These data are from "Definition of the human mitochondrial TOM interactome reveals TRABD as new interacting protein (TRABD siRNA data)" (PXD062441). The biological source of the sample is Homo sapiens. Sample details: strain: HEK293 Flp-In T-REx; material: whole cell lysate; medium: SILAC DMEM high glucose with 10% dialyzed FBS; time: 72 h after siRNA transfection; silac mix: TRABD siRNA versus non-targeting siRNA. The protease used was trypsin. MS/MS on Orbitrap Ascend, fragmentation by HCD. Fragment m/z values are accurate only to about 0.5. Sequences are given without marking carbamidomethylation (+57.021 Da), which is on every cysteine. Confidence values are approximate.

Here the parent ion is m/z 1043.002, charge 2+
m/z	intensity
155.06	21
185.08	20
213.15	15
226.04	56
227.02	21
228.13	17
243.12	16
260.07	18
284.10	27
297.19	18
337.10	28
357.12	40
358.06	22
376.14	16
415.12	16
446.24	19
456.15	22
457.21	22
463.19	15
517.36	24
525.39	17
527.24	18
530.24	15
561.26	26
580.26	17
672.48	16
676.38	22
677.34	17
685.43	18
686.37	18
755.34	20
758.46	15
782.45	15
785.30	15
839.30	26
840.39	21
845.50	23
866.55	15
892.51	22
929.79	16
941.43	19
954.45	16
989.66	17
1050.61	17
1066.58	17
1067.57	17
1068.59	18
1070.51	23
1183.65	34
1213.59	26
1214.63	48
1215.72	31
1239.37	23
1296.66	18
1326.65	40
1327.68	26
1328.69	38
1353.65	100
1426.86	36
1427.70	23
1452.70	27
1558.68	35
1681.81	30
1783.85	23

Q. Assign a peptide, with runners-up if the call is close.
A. GSCVTQVGLLESVYEMFR[Label:13C(6)15N(4)], 98%

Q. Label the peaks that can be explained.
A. {"185.08": "y1 +R[Label:13C(6)15N(4)]", "463.19": "y3 +MF", "755.34": "y5 +YE", "941.43": "y7 +SV", "1070.51": "y8 +E", "1183.65": "y9 +L", "1296.66": "y10 +L", "1353.65": "y11 +G", "1452.70": "y12 +V", "1681.81": "y14 +TQ", "446.24": "y3-NH3", "1213.59": "b12-H2O", "1214.63": "b12-NH3", "376.14": "a4", "1215.72": "b12-NH3 isotope"}

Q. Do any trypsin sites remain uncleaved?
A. Count: 0.

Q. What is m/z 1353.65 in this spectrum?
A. That's y11 at m/z 1353.65, in other words the last 11 residues (GLLESVYEMFR), charge 1+.